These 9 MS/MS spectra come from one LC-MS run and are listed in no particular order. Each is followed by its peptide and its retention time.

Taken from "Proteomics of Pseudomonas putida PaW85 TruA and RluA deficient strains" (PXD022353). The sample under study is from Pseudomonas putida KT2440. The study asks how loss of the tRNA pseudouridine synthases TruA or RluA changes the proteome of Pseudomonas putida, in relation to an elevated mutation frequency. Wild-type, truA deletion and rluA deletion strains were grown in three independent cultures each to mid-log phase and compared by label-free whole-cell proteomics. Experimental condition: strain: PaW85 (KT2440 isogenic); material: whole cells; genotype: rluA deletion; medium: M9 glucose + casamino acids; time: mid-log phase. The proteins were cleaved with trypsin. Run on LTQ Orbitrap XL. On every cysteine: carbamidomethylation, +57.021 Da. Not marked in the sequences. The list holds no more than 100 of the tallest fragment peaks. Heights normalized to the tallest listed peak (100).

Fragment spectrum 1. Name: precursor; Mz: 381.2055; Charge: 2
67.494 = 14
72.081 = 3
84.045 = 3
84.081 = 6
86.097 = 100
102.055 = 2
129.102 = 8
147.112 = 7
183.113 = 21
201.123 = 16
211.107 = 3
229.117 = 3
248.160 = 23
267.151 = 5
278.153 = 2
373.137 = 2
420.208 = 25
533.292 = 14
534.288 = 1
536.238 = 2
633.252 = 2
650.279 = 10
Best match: EVIGDTK
Conf.: 95%
Assigned peaks: 86.097 [immonium L/I]; 420.208 [y4+]; 248.160 [y2+]; 201.123 [a2+]; 533.292 [y5+]; 129.102 [y1-H2O+]; 147.112 [y1+]; 84.081 [immonium K-NH3]; 267.151 [y5++]; 72.081 [immonium V]; 211.107 [b2-H2O+]; 229.117 [b2+]; 84.045 [immonium E-H2O]; 102.055 [a1+]
Retention time: 34.5 min

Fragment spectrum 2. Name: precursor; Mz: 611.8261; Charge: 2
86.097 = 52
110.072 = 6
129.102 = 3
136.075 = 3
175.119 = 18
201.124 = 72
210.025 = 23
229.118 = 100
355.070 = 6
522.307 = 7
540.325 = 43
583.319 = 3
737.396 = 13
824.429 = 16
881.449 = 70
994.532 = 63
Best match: VELGSSQYALR
Conf.: 99%
Assigned peaks: 229.118 [b2+]; 201.124 [a2+]; 881.449 [y8+]; 994.532 [y9+]; 86.097 [immonium L/I]; 175.119 [y1+]; 824.429 [y7+]; 737.396 [y6+]; 522.307 [y4+]; 136.075 [immonium Y]
Retention time: 106.0 min

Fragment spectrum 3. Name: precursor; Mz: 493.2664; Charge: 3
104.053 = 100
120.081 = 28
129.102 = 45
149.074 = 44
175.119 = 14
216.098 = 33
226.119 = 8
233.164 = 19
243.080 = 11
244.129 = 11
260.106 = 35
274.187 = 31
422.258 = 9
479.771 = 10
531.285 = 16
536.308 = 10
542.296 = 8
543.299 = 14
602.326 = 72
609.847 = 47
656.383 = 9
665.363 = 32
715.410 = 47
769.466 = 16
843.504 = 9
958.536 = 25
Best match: MQFLDKLAQEVR
Conf.: 99%
Assigned peaks: 104.053 [immonium M]; 602.326 [y5+]; 609.847 [y10++]; 715.410 [y6+]; 260.106 [b2+]; 665.363 [y11-NH3++]; 274.187 [y2+]; 120.081 [immonium F]; 958.536 [y8+]; 531.285 [y4+]; 175.119 [y1+]; 244.129 [int DK]; 243.080 [b2-NH3+]; 536.308 [y9++]; 479.771 [y8++]; 843.504 [y7+]; 422.258 [y7++]
Retention time: 172.9 min

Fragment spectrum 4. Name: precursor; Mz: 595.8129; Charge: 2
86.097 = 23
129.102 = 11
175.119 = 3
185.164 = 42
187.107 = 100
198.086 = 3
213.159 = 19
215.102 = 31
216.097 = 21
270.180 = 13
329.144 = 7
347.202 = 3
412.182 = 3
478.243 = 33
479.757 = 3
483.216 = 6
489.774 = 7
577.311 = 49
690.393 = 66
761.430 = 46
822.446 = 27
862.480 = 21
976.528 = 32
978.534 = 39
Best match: DVNTALVMTAR
Conf.: 99%
Assigned peaks: 187.107 [a2+]; 690.393 [y6+]; 577.311 [y5+]; 761.430 [y7+]; 185.164 [int LV-CO]; 478.243 [y4+]; 976.528 [y9+]; 215.102 [b2+]; 86.097 [immonium L/I]; 216.097 [int NT]; 862.480 [y8+]; 213.159 [int LV]; 329.144 [b3+]; 483.216 [b5-H2O+]; 175.119 [y1+]; 412.182 [b4-H2O+]; 347.202 [y3+]; 198.086 [int NT-H2O]; 479.757 [y9-H2O++]
Retention time: 115.6 min

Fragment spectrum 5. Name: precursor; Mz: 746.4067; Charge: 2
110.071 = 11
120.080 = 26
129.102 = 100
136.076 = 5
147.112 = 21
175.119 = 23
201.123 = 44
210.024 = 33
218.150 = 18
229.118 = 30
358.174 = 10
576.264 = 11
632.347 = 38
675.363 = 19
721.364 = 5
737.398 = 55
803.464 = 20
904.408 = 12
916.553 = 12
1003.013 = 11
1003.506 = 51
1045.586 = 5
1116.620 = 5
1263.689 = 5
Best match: EVFAELKADGTLAK
Conf.: 99%
Assigned peaks: 129.102 [y1-H2O+]; 737.398 [prec-H2O++]; 1003.506 [b9+]; 201.123 [a2+]; 632.347 [y12++]; 229.118 [b2+]; 120.080 [immonium F]; 147.112 [y1+]; 803.464 [y8+]; 675.363 [y7+]; 218.150 [y2+]; 576.264 [b5+]; 358.174 [b3-H2O+]; 1045.586 [y10+]; 1263.689 [y12+]; 1116.620 [y11+]
Retention time: 124.4 min

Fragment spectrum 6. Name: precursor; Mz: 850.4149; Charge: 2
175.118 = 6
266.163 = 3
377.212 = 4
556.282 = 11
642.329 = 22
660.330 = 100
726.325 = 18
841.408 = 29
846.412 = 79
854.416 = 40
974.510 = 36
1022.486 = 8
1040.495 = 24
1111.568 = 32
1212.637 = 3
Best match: MGLDATHKWPGETTR
Conf.: 99%
Assigned peaks: 660.330 [y6+]; 846.412 [y7+]; 854.416 [b8+]; 974.510 [y8+]; 1111.568 [y9+]; 841.408 [prec-H2O++]; 1040.495 [b9+]; 642.329 [y11++]; 726.325 [b7+]; 556.282 [y9++]; 1022.486 [b9-H2O+]; 175.118 [y1+]; 377.212 [y3+]; 266.163 [int HK]
Retention time: 93.6 min

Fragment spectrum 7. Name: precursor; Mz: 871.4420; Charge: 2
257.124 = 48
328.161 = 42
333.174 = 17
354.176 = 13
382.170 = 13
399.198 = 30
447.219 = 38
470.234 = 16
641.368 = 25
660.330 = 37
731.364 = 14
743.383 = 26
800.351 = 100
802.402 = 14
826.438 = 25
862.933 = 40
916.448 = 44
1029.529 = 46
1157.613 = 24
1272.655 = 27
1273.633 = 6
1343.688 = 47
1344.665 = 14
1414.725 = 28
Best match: GAQAAADKINAAGGVNGEK
Conf.: 99%
Assigned peaks: 257.124 [b3+]; 1343.688 [y14+]; 1029.529 [y11+]; 916.448 [y10+]; 328.161 [b4+]; 862.933 [prec-NH3++]; 447.219 [y4+]; 660.330 [y7+]; 399.198 [b5+]; 1414.725 [y15+]; 1272.655 [y13+]; 743.383 [y16++]; 826.438 [b9+]; 333.174 [y3+]; 470.234 [b6+]; 731.364 [y8+]; 802.402 [y9+]; 382.170 [b5-NH3+]
Retention time: 54.6 min

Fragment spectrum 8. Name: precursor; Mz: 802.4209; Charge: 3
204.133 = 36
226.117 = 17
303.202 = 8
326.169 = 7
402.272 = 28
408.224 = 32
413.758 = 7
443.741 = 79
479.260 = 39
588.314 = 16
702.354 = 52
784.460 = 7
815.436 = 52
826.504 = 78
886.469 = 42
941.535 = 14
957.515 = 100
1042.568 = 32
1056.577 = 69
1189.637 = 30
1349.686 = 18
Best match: RFEPTAIAAVCFTDPEVVVVGK
Conf.: 99%
Assigned peaks: 957.515 [b9+]; 443.741 [b8++]; 826.504 [y8+]; 1056.577 [b10+]; 702.354 [b6+]; 815.436 [b7+]; 886.469 [b8+]; 479.260 [b9++]; 204.133 [y2+]; 408.224 [b7++]; 1042.568 [y10+]; 1189.637 [y11+]; 402.272 [y4+]; 1349.686 [y12+]; 941.535 [y9+]; 303.202 [y3+]; 413.758 [y8++]; 326.169 [int PEV]
Retention time: 192.4 min

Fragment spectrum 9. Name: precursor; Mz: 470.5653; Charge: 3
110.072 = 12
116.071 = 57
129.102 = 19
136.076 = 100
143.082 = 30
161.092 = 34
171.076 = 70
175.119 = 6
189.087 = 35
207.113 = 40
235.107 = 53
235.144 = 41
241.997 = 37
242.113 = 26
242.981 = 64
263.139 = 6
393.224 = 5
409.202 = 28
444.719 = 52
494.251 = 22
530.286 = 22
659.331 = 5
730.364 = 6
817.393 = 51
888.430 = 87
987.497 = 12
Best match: STAYVASAEHFAR
Conf.: 99%
Assigned peaks: 136.076 [immonium Y]; 888.430 [y8+]; 171.076 [b2-H2O+]; 235.107 [int AY]; 444.719 [y8++]; 817.393 [y7+]; 235.144 [int YV-CO]; 207.113 [int AY-CO]; 189.087 [b2+]; 161.092 [a2+]; 409.202 [y7++]; 242.113 [b3-H2O+]; 494.251 [y9++]; 530.286 [y4+]; 110.072 [immonium H]; 987.497 [y9+]; 730.364 [y6+]; 175.119 [y1+]; 263.139 [int YV]; 393.224 [y3+]; 659.331 [y5+]
Retention time: 91.4 min